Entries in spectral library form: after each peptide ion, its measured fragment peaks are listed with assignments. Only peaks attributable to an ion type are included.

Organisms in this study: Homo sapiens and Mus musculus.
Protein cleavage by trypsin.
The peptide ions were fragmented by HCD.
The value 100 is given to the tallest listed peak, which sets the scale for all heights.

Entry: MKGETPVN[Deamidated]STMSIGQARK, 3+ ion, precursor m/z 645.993
129.1021	100	y1-H2O+
147.1127	4	y1+
159.0768	3	GE-CO internal
169.1334	6	PV-CO internal
187.0712	6	GE internal
197.1289	3	PV internal
203.1021	5	ET-CO internal
231.0979	4	ET internal
243.1163	3	b2-NH3+
260.1431	12	b2+
280.1689	5	y5++
288.1207	6	GET internal
312.1559	11	PVN[Deamidated] internal
317.1641	3	b3+
322.6574	5	b6++
336.7121	4	y6++
374.2506	5	y3+
380.2269	5	y7++
416.2144	3	KGET internal
429.7057	3	b8++
445.7478	6	y8++
446.2056	2	b4+
496.2699	4	y9++
502.3091	5	y4+
514.7388	6	b10-H2O++
529.2451	3	b5-H2O+
539.7854	4	y10++
542.3029	3	y5-NH3+
547.2537	8	b5+
559.3309	54	y5+
597.3023	5	y11++
602.3084	18	y17+++
623.7789	3	b12-H2O++
672.4163	17	y6+
686.3519	3	y13-H2O++
686.8531	4	y13-NH3++
695.3620	42	y13++
736.8804	4	y14-H2O++
742.4283	3	y7-NH3+
743.3788	6	b7+
745.8839	17	y14++
759.4471	54	y7+
829.9126	8	y16-H2O++
838.9153	38	y16++
858.4005	7	b8+
890.4848	24	y8+
902.9671	11	y17++
927.4272	5	b9-H2O+
945.4344	5	b9+
991.5333	10	y9+
1028.4630	8	b10-H2O+
1046.4866	21	b10+
1061.5338	5	y10-NH3+
1078.5675	12	y10+
1193.5986	17	y11+
1246.5531	4	b12-H2O+
1264.5596	5	b12+
1292.6554	4	y12+
1389.7198	8	y13+
Probability: 0.99

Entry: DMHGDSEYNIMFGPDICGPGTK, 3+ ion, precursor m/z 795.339
110.0716	16	imm H
120.0813	45	imm F
129.1025	16	y1-H2O+
136.0757	35	imm Y
147.1126	16	y1+
213.0859	9	PD internal
278.1120	8	YN internal
384.1309	9	b3+
402.2357	17	y4+
444.2158	29	y9++
459.2572	14	y5+
525.1850	14	b9++
562.2678	21	y6+
581.7340	11	b10++
675.3547	15	y7+
772.2576	31	b7+
790.3790	22	y8+
887.4309	51	y9+
935.3223	20	b8+
944.4525	73	y10+
1049.3635	100	b9+
1091.5231	61	y11+
1162.4490	54	b10+
1222.5602	29	y12+
Probability: 0.99